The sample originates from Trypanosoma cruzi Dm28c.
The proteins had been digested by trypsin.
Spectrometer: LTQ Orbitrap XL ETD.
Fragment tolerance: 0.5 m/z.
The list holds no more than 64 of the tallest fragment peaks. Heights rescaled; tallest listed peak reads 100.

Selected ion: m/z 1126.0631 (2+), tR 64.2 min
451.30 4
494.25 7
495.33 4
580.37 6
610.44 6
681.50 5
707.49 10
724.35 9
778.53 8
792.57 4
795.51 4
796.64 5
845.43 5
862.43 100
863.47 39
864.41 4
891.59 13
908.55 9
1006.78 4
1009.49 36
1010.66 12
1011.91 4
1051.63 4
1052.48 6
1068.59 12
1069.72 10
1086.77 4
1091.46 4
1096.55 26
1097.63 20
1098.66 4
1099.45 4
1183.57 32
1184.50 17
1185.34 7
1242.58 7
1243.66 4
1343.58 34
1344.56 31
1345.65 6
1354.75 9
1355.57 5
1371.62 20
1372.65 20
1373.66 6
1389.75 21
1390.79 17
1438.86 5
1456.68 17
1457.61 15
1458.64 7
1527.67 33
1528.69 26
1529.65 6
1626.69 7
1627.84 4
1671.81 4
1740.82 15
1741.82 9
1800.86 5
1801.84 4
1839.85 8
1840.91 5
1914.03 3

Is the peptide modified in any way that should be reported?
Affirmative: carbamidomethylation on C10.

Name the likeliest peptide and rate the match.
- NPSLVNVALC[+57.0215]SSFPNAEIYR - 99%

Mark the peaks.
y3	451.30
b5-17	494.25
y4	580.37
b7-17	707.49
b7	724.35
b8-17	778.53
b8	795.51
y7-17	845.43
y7	862.43
y7 isotope	863.47
b9-17	891.59
b9	908.55
y8	1009.49
y8 isotope	1010.66
b10-17	1051.63
b10	1068.59
b10 isotope	1069.72
y9	1096.55
y9 isotope	1097.63
y10	1183.57
y10 isotope	1184.50
b12	1242.58
b12 isotope	1243.66
y11	1343.58
y11 isotope	1344.56
b13-18	1371.62
b13-17	1372.65
b13-17 isotope	1373.66
b13	1389.75
b13 isotope	1390.79
y12	1456.68
y12 isotope	1457.61
y13	1527.67
y13 isotope	1528.69
y14	1626.69
y14 isotope	1627.84
b16	1671.81
y15	1740.82
y15 isotope	1741.82
b17	1800.86
b17 isotope	1801.84
y16	1839.85
y16 isotope	1840.91
b18	1914.03

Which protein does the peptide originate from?
N-acetylglucosamine-6-phosphate deacetylase-like protein (TCDM_01242, V5C012), residues 249 to 268.

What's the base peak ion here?
m/z 862.43: y7, the last 7 residues (PNAEIYR), charge 1+.

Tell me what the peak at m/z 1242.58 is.
Peak at m/z 1242.58, assigned b12: the first 12 residues (NPSLVNVALCSS), charge 1+.